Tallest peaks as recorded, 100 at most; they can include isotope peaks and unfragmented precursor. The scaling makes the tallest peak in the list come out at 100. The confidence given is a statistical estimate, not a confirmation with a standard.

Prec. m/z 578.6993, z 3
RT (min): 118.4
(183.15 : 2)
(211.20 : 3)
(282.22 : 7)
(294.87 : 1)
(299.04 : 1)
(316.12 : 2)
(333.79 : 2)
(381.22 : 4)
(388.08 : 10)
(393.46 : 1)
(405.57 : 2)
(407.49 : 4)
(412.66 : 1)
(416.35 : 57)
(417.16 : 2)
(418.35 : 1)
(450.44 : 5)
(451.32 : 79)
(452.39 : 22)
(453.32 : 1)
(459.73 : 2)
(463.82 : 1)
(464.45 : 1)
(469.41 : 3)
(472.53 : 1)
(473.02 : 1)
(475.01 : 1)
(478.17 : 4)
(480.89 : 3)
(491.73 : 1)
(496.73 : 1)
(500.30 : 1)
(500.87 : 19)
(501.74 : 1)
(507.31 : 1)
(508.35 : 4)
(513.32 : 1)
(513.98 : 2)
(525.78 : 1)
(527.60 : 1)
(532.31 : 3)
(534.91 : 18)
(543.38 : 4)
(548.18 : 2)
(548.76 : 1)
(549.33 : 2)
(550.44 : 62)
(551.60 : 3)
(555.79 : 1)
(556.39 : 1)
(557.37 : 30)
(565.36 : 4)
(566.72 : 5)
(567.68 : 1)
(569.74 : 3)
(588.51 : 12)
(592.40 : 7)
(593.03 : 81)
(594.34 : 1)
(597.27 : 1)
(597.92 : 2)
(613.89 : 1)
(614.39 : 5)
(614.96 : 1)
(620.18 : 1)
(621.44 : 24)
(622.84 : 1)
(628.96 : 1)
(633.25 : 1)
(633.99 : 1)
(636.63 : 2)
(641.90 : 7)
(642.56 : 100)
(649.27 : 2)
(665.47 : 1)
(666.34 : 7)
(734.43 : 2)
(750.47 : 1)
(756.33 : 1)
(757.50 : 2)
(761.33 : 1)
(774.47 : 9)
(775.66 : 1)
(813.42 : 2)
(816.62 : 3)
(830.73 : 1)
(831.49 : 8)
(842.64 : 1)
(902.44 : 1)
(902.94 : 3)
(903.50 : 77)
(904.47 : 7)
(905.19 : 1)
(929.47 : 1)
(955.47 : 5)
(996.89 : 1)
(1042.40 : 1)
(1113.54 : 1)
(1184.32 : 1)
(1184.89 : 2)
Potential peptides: {"[TMTpro]-LGIWEPLAVK[TMTpro]": "99%"}
Modified residues: a TMTpro tag on the N-terminus and a TMTpro tag on K10
Monoisotopic mass: 1733.0737 Da
Error: +1.4 ppm
Matched intensity: 74%
From protein: T-complex protein 1 subunit gamma (Cct3, P80318)
Location: 493-502
Taxon: Mus musculus
Measured neutral mass: 1733.076 Da
Peptide ends: one end was not made by the enzyme
Residues whose order the peaks leave open: L1-I3
Peak identities:
642.56: b9^2
593.03: b8^2
451.32: y1
903.50: b5
550.44: y2
416.35: y5^2
557.37: b7^2
621.44: y3
500.87: b6^2
588.51: b3
388.08: b4^2
774.47: b4
831.49: y5
904.47: b5 13C
551.60: y2 13C
532.31: y2-H2O
480.89: y6^2
775.66: b4 13C

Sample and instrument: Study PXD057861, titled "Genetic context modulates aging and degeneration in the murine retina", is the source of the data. The origin of the sample is Mus musculus. The sample: material: retina; mixed conditions: nine mouse strains at 4, 12 and 18 months, both sexes, plus pooled carrier channel. Proteolytic enzyme: trypsin. Acquired on Orbitrap Eclipse with CID. Low-resolution MS/MS; allow 0.5 m/z on fragment masses.